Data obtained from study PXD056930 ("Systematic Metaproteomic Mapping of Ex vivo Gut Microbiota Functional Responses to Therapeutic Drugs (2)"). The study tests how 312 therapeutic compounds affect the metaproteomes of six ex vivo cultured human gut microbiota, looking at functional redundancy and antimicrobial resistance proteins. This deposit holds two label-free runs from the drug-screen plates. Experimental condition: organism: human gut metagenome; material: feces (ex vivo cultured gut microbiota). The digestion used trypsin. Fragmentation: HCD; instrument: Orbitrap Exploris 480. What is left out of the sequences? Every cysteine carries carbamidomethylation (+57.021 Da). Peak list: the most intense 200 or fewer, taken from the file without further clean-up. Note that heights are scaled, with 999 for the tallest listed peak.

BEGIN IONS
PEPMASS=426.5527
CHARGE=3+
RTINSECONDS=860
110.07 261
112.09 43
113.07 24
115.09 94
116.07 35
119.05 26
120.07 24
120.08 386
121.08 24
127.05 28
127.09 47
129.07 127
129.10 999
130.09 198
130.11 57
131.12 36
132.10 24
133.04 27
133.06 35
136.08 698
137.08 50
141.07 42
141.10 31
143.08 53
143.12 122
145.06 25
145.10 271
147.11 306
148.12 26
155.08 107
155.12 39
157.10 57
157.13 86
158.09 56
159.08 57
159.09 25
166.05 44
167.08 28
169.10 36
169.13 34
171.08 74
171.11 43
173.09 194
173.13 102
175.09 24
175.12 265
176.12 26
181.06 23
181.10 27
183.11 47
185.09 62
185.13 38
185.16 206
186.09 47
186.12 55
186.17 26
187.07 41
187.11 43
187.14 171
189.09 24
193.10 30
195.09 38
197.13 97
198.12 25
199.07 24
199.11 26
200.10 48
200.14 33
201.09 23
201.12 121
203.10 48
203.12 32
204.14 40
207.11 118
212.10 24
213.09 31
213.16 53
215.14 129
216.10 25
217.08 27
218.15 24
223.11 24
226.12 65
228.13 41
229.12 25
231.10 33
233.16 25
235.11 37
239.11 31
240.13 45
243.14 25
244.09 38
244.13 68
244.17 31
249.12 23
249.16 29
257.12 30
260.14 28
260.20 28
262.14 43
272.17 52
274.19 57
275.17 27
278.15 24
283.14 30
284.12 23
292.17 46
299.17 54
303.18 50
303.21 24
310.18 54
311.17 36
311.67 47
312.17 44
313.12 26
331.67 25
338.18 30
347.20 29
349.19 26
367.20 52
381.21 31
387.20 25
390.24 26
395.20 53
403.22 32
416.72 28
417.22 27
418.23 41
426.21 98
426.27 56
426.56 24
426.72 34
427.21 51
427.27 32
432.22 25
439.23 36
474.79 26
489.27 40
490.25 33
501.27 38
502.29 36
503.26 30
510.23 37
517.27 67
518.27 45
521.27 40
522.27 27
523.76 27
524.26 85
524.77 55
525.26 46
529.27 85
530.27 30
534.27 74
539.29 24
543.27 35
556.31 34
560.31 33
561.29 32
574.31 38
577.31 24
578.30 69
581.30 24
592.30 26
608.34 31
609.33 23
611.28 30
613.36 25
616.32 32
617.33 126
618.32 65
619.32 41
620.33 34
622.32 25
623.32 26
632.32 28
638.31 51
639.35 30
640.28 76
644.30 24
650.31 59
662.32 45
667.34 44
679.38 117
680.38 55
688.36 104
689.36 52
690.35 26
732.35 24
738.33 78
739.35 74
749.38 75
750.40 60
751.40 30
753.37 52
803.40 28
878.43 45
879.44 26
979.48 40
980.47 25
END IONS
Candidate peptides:
- VGAATEVEMKDK | 0.99
Mods: none
Calculated monoisotopic mass: 1276.6333 Da
Precursor error: +2.3 ppm
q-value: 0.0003
Neutral mass: 1276.636 Da
Order not fixed by the main ion series: V1-G2
Labelled peaks:
- a2, 129.10
- y1-NH3, 130.09
- a2 iso1, 130.11
- y1, 147.11
- y1 iso1, 148.12
- b2, 157.10
- y3-NH3++, 187.11
- internal GAA, 200.10
- a3, 200.14
- b3, 228.13
- y2-H2O, 244.13
- y2, 262.14
- b4, 299.17
- y3, 390.24
- y8++, 490.25
- y4-H2O, 503.26
- y4, 521.27
- y4 iso1, 522.27
- y5-H2O, 632.32
- y5, 650.31
- y6-NH3, 732.35
- b8-H2O, 739.35
- y6, 749.38
- y7, 878.43
- y7 iso1, 879.44
- y8, 979.48
- y8 iso1, 980.47